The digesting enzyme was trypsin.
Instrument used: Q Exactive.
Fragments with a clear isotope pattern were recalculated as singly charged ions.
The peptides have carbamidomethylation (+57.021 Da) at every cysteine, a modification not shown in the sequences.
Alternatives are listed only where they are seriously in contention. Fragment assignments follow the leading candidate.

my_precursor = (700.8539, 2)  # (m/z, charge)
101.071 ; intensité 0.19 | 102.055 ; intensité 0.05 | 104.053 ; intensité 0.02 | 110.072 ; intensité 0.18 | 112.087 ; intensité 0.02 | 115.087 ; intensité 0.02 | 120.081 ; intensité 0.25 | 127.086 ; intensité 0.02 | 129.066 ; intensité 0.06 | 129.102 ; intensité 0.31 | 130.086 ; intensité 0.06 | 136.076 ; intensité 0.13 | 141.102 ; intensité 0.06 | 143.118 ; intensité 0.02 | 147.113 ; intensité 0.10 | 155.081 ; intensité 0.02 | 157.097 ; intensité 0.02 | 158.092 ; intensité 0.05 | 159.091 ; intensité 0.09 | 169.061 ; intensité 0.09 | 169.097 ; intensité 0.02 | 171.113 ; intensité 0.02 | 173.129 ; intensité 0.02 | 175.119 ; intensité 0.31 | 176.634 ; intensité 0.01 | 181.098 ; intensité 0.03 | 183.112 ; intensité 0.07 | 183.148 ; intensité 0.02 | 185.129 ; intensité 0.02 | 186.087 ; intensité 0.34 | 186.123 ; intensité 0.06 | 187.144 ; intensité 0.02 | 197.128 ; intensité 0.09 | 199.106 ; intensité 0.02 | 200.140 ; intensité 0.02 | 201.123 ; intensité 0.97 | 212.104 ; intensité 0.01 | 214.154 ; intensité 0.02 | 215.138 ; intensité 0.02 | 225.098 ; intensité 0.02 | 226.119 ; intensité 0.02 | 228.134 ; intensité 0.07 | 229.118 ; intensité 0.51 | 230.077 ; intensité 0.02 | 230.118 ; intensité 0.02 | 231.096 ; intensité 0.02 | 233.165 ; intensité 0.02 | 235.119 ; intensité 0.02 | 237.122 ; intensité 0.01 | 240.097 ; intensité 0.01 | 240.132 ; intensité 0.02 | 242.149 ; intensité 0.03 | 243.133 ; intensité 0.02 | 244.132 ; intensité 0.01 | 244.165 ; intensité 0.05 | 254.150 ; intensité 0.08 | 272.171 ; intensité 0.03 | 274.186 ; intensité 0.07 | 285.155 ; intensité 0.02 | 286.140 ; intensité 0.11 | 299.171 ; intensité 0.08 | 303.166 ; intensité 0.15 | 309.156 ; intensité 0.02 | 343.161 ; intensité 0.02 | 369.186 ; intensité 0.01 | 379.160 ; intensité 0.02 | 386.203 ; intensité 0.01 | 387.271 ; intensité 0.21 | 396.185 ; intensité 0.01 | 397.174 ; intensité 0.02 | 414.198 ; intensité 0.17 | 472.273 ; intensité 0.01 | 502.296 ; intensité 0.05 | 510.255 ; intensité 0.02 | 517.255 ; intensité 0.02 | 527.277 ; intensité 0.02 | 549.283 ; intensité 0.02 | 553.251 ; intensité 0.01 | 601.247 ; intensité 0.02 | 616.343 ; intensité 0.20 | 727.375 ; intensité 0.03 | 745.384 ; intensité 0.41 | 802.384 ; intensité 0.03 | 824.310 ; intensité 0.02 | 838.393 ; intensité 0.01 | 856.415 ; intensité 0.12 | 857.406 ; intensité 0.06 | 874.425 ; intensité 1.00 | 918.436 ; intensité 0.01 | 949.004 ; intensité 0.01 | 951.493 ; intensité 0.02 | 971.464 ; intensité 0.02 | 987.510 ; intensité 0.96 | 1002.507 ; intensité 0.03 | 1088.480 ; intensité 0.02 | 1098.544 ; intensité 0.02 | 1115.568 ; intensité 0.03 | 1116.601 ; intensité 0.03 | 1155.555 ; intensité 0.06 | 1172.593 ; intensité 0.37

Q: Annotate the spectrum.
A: 175.119 = y1 +R, 274.186 = y2 +V, 387.271 = y3 +L, 502.296 = y4 +D, 616.343 = y5 +N, 745.384 = y6 +E, 874.425 = y7 +E, 987.510 = y8 +I, 1115.568 = y9 +Q, 1172.593 = y10 +G, 229.118 = b2 +DL, 286.140 = b3 +G, 414.198 = b4 +Q, 527.277 = b5 +I, 158.092 = y1-17, 727.375 = y6-18, 856.415 = y7-18, 857.406 = y7-17, 1098.544 = y9-17, 549.283 = y9-18^2+, 1155.555 = y10-17, 396.185 = b4-18, 397.174 = b4-17, 510.255 = b5-17, 201.123 = a2, 386.203 = a4, 143.118 = int(LG-28), 171.113 = int(LG), 186.087 = int(GQ), 214.154 = int(QI-28), 215.138 = int(IE-28), 230.077 = int(ND), 242.149 = int(QI), 243.133 = int(IE), 299.171 = int(LGQ), 343.161 = int(NDL), 101.071 = Imm-Q, 102.055 = Imm-E, 112.087 = Imm-R-17

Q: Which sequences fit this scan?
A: DLGQIEENDLVR - 99%

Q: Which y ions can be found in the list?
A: y1, y2, y3, y4, y5, y6, y7, y8, y9 and y10.

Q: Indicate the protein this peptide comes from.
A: Disco-interacting protein 2 homolog B (DIP2B, Q9P265), residues 975 to 986.